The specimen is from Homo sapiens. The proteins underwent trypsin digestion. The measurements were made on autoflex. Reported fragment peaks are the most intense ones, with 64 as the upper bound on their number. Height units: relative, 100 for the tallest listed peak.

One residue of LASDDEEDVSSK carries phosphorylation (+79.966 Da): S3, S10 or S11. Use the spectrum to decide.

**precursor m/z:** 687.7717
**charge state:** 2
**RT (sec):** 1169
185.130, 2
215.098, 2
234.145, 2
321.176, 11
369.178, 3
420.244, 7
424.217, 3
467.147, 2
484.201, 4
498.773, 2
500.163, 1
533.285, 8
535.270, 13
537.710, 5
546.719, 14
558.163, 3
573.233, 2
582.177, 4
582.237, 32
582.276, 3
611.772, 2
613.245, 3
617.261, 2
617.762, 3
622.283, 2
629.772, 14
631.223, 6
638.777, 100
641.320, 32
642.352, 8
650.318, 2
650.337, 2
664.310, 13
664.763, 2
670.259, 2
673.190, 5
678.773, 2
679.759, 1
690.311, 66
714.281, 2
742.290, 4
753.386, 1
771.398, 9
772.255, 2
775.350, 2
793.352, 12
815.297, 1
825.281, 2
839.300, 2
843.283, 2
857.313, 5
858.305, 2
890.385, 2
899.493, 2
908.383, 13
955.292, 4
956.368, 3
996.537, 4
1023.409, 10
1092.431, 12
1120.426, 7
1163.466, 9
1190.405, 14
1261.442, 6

The site is S3, and the peptide is written LAS[Phospho]DDEEDVSSK. Supporting ion data: y5 at 535.270, y6 at 664.310 and y8 at 908.383. Fit: S3, not S10. y5 at 535.270, y6 at 664.310 and y8 at 908.383 can be explained by S3 but not by S11.

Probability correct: 99%
Fragment annotation:
mz,ion
185.130,b2
234.145,y2
321.176,y3
369.178,b4-H3PO4
420.244,y4
467.147,b4
484.201,b5-H3PO4
535.270,y5
546.719,y10-H3PO4++
582.177,b5
582.237,y11-H3PO4++
613.245,b6-H3PO4
631.223,y11++
638.777,precursor-H3PO4++
664.310,y6
742.290,b7-H3PO4
775.350,y7-H2O
793.352,y7
857.313,b8-H3PO4
908.383,y8
955.292,b8
956.368,b9-H3PO4
1023.409,y9
1092.431,y10-H3PO4
1163.466,y11-H3PO4
1190.405,y10
1261.442,y11